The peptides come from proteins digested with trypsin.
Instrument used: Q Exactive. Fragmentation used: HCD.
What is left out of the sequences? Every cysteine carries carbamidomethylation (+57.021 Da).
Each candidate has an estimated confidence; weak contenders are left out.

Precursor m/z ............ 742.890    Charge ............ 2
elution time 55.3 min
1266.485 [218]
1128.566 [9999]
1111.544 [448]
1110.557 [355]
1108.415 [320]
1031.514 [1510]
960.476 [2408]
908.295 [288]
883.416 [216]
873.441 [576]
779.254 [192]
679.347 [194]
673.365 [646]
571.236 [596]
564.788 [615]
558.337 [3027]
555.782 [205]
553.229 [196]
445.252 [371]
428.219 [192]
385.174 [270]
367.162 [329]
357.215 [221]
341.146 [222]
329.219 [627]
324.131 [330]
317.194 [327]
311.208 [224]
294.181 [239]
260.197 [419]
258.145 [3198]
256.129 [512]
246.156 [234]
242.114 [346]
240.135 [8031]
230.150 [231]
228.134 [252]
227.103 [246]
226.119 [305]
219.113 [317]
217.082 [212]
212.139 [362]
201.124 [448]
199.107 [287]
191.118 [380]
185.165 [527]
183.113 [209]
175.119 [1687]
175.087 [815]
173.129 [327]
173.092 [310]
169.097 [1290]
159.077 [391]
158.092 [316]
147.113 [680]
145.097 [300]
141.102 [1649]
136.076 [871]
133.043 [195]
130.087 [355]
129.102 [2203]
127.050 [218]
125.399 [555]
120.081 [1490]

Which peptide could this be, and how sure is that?
GSLVPASEAN[Deamidated]LQAAR
Certainty: 0.99
Alternatives: none found

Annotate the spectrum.
127.050  b2-H2O
141.102  int(PA-CO)
158.092  y1-NH3
159.077  int(AS)
169.097  int(PA)
173.129  int(SL-CO)
175.119  y1
183.113  int(SL-H2O)
201.124  int(SL)
217.082  int(SE)
230.150  a3
240.135  b3-H2O
246.156  y2
256.129  int(PAS)
258.145  b3
317.194  y3
329.219  a4
357.215  b4
385.174  int(PASE)
445.252  y4
555.782  y11-H2O++
558.337  y5
564.788  y11++
571.236  int(PASEAN[Deamidated])
673.365  y6
873.441  y8
960.476  y9
1031.514  y10
1110.557  y11-H2O
1111.544  y11-NH3
1128.566  y11